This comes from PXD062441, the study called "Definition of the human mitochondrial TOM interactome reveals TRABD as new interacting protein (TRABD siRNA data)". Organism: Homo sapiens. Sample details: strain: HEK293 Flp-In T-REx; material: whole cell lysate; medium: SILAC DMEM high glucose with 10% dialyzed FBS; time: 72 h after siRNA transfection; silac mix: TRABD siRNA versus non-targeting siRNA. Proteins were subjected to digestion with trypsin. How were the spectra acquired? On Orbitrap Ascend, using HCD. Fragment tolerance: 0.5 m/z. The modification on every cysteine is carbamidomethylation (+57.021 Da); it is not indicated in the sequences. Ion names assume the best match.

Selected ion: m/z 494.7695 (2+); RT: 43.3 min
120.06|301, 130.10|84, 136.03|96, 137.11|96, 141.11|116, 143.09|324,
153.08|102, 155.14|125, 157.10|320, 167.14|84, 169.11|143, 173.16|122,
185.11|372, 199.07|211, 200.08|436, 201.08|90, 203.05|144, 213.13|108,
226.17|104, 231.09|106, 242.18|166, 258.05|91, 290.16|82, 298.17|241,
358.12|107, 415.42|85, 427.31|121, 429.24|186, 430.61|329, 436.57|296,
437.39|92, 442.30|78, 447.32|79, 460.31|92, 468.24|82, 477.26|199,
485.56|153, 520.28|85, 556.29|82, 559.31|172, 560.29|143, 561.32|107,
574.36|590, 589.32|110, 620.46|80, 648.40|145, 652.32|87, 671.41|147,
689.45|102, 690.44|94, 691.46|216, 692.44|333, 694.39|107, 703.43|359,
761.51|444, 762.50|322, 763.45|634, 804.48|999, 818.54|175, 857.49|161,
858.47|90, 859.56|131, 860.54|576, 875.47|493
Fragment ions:
mz,ion
298.17,y2 +LR[Label:13C(6)15N(4)]
427.31,y3 +E
574.36,y4 +F
703.43,y5 +E
804.48,y6 +T
875.47,y7 +A
691.46,b6
857.49,y7-H2O
157.10,a2
167.14,b2-H2O or y1-H2O
185.11,y1 or b2
120.06,imm. F
Leading candidate: LATEFELR[Label:13C(6)15N(4)] (very high, 99%)
Calculated monoisotopic mass: 987.5265 Da
Precursor mass error: -2.0 ppm
Species: Homo sapiens
Observed mass: 987.524 Da
Residues the ladder does not order: L7-R8